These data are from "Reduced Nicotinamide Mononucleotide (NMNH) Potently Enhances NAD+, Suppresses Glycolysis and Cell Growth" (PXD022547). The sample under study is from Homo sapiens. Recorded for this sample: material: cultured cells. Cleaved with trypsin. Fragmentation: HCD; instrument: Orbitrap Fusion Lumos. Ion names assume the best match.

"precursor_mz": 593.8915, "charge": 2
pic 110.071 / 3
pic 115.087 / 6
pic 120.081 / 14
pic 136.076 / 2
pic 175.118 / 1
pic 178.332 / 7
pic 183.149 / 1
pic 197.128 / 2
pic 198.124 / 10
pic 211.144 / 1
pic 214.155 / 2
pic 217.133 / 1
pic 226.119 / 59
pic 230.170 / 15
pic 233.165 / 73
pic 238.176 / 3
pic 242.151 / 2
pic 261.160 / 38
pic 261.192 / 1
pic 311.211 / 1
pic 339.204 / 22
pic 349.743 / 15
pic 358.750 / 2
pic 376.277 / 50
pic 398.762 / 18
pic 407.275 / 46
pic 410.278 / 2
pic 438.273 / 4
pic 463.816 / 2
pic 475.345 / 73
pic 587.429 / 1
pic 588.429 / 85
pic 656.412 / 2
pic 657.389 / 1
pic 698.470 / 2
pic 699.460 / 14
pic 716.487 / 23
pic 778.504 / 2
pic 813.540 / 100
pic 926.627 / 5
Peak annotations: 376.28 (y1 +K[TMT6plex]); 475.35 (y2 +V); 588.43 (y3 +I); 716.49 (y4 +Q); 358.75 (y4(2+)); 813.54 (y5 +P); 407.28 (y5(2+)); 926.63 (y6 +I); 463.82 (y6(2+)); 261.16 (b2 +FI); 699.46 (y4-NH3); 398.76 (y5-NH3(2+)); 233.17 (a2); 183.15 (internal-IP-CO); 198.12 (internal-PQ-CO); 211.14 (internal-IP); 214.16 (internal-QI-CO); 226.12 (internal-PQ); 242.15 (internal-QI); 339.20 (internal-IPQ); 438.27 (internal-PQIV); 120.08 (imm(F)); 230.17 (whole tag)
ID: FIIPQIVK[TMT6plex]
Certainty: almost certain
Modifications: a TMT 6/10/11-plex tag on K8 | Monoisotopic mass: 1185.7688 Da | Intensity explained: 93% | Bonds covered: 6 of 7 | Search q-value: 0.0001 | Source protein: L-lactate dehydrogenase B chain (LDHB, P07195) | Residues: 120-127 | Precursor neutral mass: 1185.768 Da | Order taken from the database: F1-I2